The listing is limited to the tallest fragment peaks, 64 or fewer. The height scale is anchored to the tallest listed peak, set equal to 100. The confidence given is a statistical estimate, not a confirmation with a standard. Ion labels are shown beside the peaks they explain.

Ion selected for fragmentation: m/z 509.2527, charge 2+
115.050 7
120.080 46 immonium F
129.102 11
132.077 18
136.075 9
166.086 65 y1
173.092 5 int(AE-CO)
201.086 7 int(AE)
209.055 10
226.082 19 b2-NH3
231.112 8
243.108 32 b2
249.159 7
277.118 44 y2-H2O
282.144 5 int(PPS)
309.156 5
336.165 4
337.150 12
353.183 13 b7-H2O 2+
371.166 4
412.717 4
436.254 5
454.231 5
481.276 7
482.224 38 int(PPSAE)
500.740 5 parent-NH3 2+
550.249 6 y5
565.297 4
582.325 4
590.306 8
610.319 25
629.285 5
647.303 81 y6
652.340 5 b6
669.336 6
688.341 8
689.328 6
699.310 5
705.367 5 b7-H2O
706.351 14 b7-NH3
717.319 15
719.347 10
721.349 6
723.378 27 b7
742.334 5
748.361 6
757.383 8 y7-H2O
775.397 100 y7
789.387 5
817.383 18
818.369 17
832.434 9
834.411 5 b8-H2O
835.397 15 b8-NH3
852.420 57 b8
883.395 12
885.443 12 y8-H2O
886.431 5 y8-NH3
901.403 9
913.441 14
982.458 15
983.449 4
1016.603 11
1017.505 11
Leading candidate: NQKPPSAEF (confidence 99%)
Formula: C45H68N12O15 | Intensity explained: 64% | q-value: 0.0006

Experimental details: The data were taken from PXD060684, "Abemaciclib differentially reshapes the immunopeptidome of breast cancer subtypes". The sample derives from Homo sapiens. The sample: strain: CAMA-1; material: cell line; health: breast adenocarcinoma (HR+); treatment: abemaciclib. The spectra come from peptides that were not subjected to protease digestion. Instrument for these spectra: LTQ FT.